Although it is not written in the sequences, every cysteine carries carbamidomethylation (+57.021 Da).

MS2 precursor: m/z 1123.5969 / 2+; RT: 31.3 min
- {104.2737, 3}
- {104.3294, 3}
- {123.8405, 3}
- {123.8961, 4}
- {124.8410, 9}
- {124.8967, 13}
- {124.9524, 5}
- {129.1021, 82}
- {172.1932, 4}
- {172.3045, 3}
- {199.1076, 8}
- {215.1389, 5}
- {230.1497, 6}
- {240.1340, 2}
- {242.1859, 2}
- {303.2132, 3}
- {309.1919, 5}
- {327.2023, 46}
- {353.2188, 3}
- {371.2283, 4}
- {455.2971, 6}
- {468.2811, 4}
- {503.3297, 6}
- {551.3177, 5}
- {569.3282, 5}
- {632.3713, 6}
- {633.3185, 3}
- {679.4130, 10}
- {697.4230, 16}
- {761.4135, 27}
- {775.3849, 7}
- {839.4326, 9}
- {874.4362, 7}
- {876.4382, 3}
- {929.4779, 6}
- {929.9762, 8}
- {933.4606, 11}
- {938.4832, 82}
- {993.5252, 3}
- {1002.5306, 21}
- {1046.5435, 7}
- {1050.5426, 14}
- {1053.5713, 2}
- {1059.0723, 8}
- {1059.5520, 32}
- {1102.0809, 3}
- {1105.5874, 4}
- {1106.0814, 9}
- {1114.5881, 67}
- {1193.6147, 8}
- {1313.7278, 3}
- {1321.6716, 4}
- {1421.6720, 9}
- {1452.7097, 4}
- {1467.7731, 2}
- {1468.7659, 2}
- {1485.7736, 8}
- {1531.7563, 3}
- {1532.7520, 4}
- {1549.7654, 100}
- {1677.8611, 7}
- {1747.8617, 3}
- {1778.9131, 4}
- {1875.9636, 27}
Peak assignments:
* 303.21 = y2
* 503.33 = y4
* 632.37 = y5
* 761.41 = y6
* 876.44 = y7
* 933.46 = y8
* 1046.54 = y9
* 1193.61 = y10
* 1321.67 = y11
* 1452.71 = y12
* 1549.77 = y13
* 775.38 = y13^2
* 1677.86 = y14
* 839.43 = y14^2
* 1778.91 = y15
* 1875.96 = y16
* 938.48 = y16^2
* 1002.53 = y17^2
* 1059.07 = y18^2
* 371.23 = b3
* 468.28 = b4
* 569.33 = b5
* 697.42 = b6
* 1053.57 = b9
* 1313.73 = b11
* 1485.77 = b13
* 1050.54 = b18^2
* 129.10 = y1-H2O
* 1531.76 = y13-H2O
* 929.48 = y16-H2O^2
* 929.98 = y16-NH3^2
* 993.53 = y17-H2O^2
* 353.22 = b3-H2O
* 551.32 = b5-H2O
* 679.41 = b6-H2O
* 1467.77 = b13-H2O
* 215.14 = a2
* 1114.59 = prec-H2O^2
* 199.11 = int(PT)
* 230.15 = int(TK)
* 242.19 = int(LK)
* 309.19 = int(KPT-H2O)
* 327.20 = int(KPT)
* 455.30 = int(KPTK)
* 1468.77 = b13-H2O+i
* 1532.75 = y13-H2O+i
Sequences that fit:
  ELKPTKPMQFLGDEETVRK (0.99)
Mods: none | Molecular formula: C99H164N26O31S | Calculated monoisotopic mass: 2245.1777 Da | Explained intensity: 85% | Bonds covered: 17 of 18 | Species: Homo sapiens | Order not shown by the fragments: T16-V17

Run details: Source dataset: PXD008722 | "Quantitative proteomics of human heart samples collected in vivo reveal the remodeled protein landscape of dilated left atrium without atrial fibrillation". Species: Homo sapiens. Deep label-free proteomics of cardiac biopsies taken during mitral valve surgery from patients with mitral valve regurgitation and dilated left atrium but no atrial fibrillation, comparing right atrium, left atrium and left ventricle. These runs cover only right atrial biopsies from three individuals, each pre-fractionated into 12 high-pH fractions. Tissue homogenized, TCA precipitated, reduced/alkylated, Lys-C/trypsin in-solution digest, C18 SepPak desalting, high-pH reversed-phase prefractionation into 12 fractions; nano-LC C18 1 h gradient, Q Exactive HF, positive ESI, data-dependent Top12 HCD. Experimental condition: material: right atrium biopsy; clinical group: mitral valve regurgitation; fraction: 5. The peptides come from proteins digested with trypsin. Note that fragmentation was by HCD.